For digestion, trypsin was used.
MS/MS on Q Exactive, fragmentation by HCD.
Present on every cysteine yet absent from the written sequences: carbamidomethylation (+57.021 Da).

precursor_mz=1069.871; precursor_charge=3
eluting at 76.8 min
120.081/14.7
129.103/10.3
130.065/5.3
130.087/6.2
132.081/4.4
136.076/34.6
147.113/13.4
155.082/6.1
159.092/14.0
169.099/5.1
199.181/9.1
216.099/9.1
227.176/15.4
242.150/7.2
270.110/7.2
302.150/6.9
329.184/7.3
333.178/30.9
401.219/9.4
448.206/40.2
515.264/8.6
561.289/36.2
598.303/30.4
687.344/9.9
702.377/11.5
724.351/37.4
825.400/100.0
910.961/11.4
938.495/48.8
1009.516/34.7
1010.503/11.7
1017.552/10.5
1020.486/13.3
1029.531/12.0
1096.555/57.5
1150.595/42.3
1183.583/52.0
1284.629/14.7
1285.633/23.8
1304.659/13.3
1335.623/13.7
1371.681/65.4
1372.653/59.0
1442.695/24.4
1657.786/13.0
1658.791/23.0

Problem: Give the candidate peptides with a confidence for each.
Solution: LLATTGYTTLDPGFVNTASTSSAITYIDGEK 99%

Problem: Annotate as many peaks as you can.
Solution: 120.081 is immonium F, 129.103 is y1-H2O, 130.087 is y1-NH3, 136.076 is immonium Y, 147.113 is y1, 155.082 is int PG, 199.181 is a2, 216.099 is int NT, 227.176 is b2, 270.110 is int DPG, 302.150 is int PGF, 333.178 is y3, 401.219 is int PGFV, 448.206 is y4, 515.264 is int PGFVN, 561.289 is y5, 702.377 is b7-H2O, 724.351 is y6, 825.400 is y7, 938.495 is y8, 1009.516 is y9, 1017.552 is b10-H2O, 1020.486 is y20-H2O 2+, 1096.555 is y10, 1150.595 is b11, 1183.583 is y11, 1284.629 is y12, 1304.659 is b13, 1371.681 is y13, 1442.695 is y14, 1657.786 is y16, 1658.791 is y16 iso1